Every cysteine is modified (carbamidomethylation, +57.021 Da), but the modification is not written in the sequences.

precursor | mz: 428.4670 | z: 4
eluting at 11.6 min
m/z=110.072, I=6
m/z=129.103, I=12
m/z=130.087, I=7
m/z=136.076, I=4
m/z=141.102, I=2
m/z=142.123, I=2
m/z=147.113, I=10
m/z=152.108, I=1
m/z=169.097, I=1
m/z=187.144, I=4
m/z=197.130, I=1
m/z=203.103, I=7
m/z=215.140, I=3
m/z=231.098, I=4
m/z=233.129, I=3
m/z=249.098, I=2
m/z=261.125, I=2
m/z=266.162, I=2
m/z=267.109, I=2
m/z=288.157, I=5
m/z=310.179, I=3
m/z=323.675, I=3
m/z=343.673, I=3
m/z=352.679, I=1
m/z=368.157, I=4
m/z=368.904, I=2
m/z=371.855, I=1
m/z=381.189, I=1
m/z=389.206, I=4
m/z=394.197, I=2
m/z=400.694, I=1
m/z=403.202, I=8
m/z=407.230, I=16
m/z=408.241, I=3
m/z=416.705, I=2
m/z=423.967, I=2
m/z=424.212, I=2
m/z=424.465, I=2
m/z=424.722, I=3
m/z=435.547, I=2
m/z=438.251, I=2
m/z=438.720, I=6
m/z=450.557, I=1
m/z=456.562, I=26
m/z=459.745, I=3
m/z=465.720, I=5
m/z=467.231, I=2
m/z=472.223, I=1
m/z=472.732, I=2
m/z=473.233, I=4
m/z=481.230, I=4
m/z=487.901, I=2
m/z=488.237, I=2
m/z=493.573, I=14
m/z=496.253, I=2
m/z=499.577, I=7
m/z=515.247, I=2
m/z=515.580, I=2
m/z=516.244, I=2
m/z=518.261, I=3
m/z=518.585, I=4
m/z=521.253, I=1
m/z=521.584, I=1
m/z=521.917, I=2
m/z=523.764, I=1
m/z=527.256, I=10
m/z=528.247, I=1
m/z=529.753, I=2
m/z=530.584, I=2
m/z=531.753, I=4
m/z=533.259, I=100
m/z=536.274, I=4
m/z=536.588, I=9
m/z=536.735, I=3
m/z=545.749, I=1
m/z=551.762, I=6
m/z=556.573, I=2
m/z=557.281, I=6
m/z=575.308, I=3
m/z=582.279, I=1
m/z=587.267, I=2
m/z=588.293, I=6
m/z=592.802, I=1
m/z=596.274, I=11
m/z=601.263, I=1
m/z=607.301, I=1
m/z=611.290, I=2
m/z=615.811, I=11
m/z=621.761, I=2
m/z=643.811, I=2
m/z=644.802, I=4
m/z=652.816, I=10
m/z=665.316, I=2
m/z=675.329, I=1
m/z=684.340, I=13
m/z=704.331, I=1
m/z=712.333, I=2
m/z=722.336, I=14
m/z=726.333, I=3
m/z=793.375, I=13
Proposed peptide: LTEHKATHAGEEPYK [99%]
Error: +0.9 ppm
Explained intensity: 66%
Bonds covered: 14 of 14
Fragment annotation:
m/z 110.072: Imm-H
m/z 129.103: y1-H2O
m/z 130.087: y1-NH3
m/z 136.076: Imm-Y
m/z 147.113: y1
m/z 187.144: a2
m/z 197.130: b2-H2O
m/z 203.103: internal TE-CO
m/z 215.140: b2
m/z 231.098: internal TE
m/z 233.129: internal PY-CO
m/z 249.098: internal EH-H2O
m/z 261.125: internal PY
m/z 266.162: internal HK
m/z 267.109: internal EH
m/z 310.179: y2
m/z 368.157: internal TEH
m/z 381.189: internal ATHA
m/z 407.230: y3
m/z 423.967: precursor-H2O^4
m/z 424.212: precursor-NH3^4
m/z 424.465: precursor-NH3^4 isotope
m/z 435.547: b12^3
m/z 456.562: y12^3
m/z 459.745: b8^2
m/z 465.720: y8^2
m/z 496.253: internal TEHK
m/z 499.577: y13^3
m/z 516.244: y9^2
m/z 518.261: y4-H2O
m/z 533.259: y14^3
m/z 536.274: y4
m/z 551.762: y10^2
m/z 588.293: b11^2
m/z 607.301: y11-NH3^2
m/z 615.811: y11^2
m/z 643.811: b12-H2O^2
m/z 652.816: b12^2
m/z 665.316: y5
m/z 675.329: y12-H2O^2
m/z 684.340: y12^2
m/z 704.331: y6-H2O
m/z 722.336: y6
m/z 793.375: y7

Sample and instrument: These are HCD spectra. These are synthetic peptides, not a digest.